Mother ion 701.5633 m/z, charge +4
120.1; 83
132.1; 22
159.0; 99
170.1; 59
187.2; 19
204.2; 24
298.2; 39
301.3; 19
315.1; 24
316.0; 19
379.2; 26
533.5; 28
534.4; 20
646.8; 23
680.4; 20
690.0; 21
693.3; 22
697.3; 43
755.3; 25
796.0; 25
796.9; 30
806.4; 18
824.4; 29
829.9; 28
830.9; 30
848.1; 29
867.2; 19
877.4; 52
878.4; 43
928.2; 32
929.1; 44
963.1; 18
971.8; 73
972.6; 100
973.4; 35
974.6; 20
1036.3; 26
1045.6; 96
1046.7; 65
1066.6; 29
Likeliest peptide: WQEGNVFSC[+57.0215]SVMHEALHNHYTQ[+0.9840]K
Certainty: 0.55
Other possibilities: WQEGNVFSC[+57.0215]SVMHEALHN[+0.9840]HYTQK, 0.30
Protein match: Immunoglobulin heavy constant gamma 4 (IGHG4, P01861); Position in protein: 297-319; Species: Homo sapiens
Assignments (first sequence): 120.1 imm. F | 159.0 imm. W | 298.2 b2-NH3 | 315.1 b2 | 690.0 y11++ | 755.3 y12++ or b19+++ | 796.0 y13-H2O++ | 928.2 y7 or y15++ | 963.1 y16-H2O++ | 971.8 y16++ | 1045.6 y17++

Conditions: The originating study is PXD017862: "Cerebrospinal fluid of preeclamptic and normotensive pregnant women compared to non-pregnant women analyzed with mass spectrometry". Taxonomy: Homo sapiens. Experimental condition: material: cerebrospinal fluid. Proteins were digested with trypsin. Which instrument and fragmentation? Orbitrap Fusion Lumos and HCD. Fragments were measured at unit resolution, so match them within 0.5 m/z.